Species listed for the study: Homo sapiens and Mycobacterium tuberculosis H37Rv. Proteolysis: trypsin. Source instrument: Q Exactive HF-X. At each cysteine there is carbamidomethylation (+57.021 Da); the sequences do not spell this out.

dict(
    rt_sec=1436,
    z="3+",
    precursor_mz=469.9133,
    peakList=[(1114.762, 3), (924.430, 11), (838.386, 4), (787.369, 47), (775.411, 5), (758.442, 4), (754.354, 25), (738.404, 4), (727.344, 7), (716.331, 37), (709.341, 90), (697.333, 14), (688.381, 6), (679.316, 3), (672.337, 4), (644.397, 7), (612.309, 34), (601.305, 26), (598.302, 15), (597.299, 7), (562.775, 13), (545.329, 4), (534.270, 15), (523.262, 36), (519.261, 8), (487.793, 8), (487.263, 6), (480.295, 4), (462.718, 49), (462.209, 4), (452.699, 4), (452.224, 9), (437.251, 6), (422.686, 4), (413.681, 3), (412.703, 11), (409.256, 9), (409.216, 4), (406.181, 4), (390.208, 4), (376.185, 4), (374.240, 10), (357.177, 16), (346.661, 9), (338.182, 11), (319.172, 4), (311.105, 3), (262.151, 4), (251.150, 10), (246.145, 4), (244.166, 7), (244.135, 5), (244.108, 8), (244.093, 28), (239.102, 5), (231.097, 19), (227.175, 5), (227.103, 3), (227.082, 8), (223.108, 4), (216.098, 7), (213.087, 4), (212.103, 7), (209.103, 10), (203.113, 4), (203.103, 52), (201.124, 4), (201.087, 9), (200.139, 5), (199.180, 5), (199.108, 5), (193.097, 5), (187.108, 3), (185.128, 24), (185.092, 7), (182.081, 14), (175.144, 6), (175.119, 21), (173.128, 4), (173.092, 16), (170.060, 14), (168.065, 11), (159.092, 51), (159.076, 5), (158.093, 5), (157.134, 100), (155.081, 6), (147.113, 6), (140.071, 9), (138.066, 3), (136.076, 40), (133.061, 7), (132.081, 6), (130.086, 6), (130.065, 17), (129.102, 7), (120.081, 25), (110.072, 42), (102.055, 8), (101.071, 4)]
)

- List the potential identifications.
  AIVSLHADGGPASGR, 0.90

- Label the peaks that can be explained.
  157.134 → a2
462.718 → y10++
787.369 → y9
110.072 → imm H
716.331 → y8
612.309 → y13++
244.093 → ADG internal
601.305 → y7
185.128 → b2
175.119 → y1
562.775 → y12++
338.182 → SLH internal
924.430 → y10
519.261 → y11++
212.103 → GGP internal
216.098 → ASG internal
487.263 → y5
437.251 → VSLH internal
158.093 → y1-NH3
244.135 → y5++
319.172 → y3
409.216 → SLHA internal
390.208 → y4

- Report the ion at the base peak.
  The peak at m/z 157.134 belongs to a2, i.e. the first 2 residues (AI), charge 1+, minus CO.

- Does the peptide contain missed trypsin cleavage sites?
  Missed cleavages: none.

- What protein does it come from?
  N-acetylmuramoyl-L-alanine amidase Rv3717 (Rv3717, I6Y4D2, Mycobacterium tuberculosis), residues 120 to 134.

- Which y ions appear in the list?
  y1, y3, y4, y5, y7, y8, y9, y10, y11, y12 and y13.